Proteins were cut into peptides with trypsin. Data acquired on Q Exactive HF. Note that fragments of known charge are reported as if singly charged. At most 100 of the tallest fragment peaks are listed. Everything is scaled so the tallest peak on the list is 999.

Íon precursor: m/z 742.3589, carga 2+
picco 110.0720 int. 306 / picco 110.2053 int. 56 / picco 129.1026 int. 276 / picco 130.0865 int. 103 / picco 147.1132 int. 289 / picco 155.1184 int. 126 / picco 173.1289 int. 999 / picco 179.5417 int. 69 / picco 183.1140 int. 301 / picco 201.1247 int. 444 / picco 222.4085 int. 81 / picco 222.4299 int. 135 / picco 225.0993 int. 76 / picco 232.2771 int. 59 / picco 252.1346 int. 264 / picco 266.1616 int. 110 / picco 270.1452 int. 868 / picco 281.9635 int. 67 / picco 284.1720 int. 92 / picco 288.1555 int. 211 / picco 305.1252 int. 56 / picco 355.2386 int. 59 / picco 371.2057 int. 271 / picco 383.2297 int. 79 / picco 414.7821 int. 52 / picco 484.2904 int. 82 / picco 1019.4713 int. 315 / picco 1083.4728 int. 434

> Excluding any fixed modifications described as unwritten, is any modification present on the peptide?
Yes. Present: oxidation on M7.

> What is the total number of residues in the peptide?
13 residues long.

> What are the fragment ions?
110.0720	immonium H
129.1026	y1-H2O
130.0865	y1-NH3
147.1132	y1
173.1289	a2
183.1140	b2-H2O
201.1247	b2
225.0993	int. SH
266.1616	y2-H2O
270.1452	b3-H2O
284.1720	y2
288.1555	b3
371.2057	y3
383.2297	b4-H2O
484.2904	y4
1083.4728	y9

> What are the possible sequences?
ISSISDM[Oxidation]SYLSHK, probability 99%

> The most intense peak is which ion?
The peak at m/z 173.1289 is the ion a2, which here means the first 2 residues (IS), charge 1+, minus CO.